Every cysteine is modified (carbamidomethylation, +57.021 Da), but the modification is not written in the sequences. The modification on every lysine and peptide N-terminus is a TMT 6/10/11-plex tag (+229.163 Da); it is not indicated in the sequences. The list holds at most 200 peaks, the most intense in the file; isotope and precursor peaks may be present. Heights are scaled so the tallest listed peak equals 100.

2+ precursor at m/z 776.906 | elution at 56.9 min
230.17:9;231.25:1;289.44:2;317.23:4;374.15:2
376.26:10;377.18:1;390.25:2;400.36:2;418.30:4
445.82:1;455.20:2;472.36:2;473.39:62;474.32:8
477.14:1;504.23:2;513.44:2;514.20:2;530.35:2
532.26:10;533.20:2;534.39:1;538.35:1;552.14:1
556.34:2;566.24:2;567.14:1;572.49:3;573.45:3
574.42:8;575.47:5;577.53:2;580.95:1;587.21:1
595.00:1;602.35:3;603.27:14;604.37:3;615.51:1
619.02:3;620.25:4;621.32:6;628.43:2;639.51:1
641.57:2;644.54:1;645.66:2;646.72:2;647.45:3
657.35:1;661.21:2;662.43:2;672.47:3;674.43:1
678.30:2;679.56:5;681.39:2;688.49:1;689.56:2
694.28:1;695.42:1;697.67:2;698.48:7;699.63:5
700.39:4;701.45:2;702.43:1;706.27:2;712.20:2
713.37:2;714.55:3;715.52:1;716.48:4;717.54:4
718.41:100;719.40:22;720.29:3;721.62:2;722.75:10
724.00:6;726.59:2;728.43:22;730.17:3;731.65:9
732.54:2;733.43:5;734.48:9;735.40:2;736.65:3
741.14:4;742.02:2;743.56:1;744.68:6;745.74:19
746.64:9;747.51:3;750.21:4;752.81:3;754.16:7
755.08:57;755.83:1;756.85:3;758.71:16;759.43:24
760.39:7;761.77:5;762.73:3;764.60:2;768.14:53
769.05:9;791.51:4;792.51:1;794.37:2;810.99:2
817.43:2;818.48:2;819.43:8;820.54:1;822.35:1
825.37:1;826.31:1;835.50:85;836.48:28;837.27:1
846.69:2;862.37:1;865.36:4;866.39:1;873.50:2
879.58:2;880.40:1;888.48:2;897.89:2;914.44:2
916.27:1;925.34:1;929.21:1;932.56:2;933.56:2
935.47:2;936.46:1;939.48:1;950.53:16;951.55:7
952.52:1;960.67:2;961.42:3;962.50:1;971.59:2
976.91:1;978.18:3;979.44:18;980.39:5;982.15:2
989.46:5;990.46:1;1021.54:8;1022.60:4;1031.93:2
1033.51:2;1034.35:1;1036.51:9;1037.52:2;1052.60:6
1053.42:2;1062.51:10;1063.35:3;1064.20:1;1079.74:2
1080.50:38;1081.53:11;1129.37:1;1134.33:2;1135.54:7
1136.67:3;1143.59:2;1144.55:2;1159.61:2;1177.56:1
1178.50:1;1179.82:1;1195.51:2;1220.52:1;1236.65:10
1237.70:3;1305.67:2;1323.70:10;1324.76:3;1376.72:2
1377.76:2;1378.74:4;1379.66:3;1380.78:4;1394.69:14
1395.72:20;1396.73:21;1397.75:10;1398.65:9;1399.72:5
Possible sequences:
1. STNADTCTPK (confidence 99%)
PTMs: only the fixed ones
Theoretical neutral mass: 1551.7969 Da
Bonds covered: 9 of 9
Protein match: Sodium-coupled neutral amino acid symporter 1 (SLC38A1, Q9H2H9)
Location: 258-267
Taxon: Homo sapiens
Termini: one end was not made by the enzyme
Marked peaks: 317.23 = b(1) | 376.26 = y(1) | 377.18 = y(1) isotope | 418.30 = b(2) | 473.39 = y(2) | 474.32 = y(2) isotope | 532.26 = b(3) | 533.20 = b(3) isotope | 574.42 = y(3) | 603.27 = b(4) | 604.37 = b(4) isotope | 716.48 = y(4)-H2O | 718.41 = b(5) | 719.40 = b(5) isotope | 734.48 = y(4) | 735.40 = y(4) isotope | 768.14 = precursor-H2O++ | 817.43 = y(5)-H2O | 819.43 = b(6) | 820.54 = b(6) isotope | 835.50 = y(5) | 836.48 = y(5) isotope | 932.56 = y(6)-H2O | 950.53 = y(6) | 961.42 = b(7)-H2O | 962.50 = b(7)-H2O isotope | 979.44 = b(7) | 980.39 = b(7) isotope | 1021.54 = y(7) | 1022.60 = y(7) isotope | 1062.51 = b(8)-H2O | 1063.35 = b(8)-H2O isotope | 1080.50 = b(8) | 1081.53 = b(8) isotope | 1135.54 = y(8) | 1136.67 = y(8) isotope | 1236.65 = y(9) | 1237.70 = y(9) isotope

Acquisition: Derived from Homo sapiens. The peptides come from proteins digested with trypsin. Note that the data were acquired on Orbitrap Fusion with CID fragmentation. Fragments were measured at unit resolution, so match them within 0.5 m/z.